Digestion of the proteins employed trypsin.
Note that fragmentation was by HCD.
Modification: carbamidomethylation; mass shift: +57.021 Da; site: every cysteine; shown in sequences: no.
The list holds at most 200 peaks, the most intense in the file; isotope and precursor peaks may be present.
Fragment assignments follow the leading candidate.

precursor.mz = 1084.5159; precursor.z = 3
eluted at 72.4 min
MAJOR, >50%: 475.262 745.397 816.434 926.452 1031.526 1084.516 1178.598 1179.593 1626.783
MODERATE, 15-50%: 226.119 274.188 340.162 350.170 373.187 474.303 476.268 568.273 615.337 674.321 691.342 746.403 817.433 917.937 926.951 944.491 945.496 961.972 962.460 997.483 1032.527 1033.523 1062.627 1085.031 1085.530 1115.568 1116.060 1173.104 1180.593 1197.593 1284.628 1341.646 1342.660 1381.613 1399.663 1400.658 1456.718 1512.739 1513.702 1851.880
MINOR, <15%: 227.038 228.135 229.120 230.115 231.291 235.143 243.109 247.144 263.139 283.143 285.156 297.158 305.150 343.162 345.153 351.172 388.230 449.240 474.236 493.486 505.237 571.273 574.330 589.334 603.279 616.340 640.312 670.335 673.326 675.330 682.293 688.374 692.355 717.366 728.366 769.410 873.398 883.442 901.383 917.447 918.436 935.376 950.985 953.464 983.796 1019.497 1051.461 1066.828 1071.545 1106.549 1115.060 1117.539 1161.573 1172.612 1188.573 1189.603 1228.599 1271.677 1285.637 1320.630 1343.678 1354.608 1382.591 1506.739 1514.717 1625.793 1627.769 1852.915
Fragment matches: {"343.162": "b4", "571.273": "b6", "615.337": "y5", "616.340": "y5 M+1", "670.335": "b7", "769.410": "b8", "883.442": "b9", "997.483": "b10", "1019.497": "y8", "1084.516": "p³⁺", "1106.549": "y9", "1188.573": "y10-NH3", "1320.630": "y11", "1506.739": "y13"}
Call: VGDAIDVVNNDQEYNVSVDVSQFEPEELK
ID confidence: 0.90
Could also be: none
Mass error: +3.2 ppm | Cleavages seen: 11 of 28 | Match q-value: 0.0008 | Stretches of unproven order: V1-A4, I5-D6, D11-V16, S17-V18, D19-V20, Q22-E24, P25-K29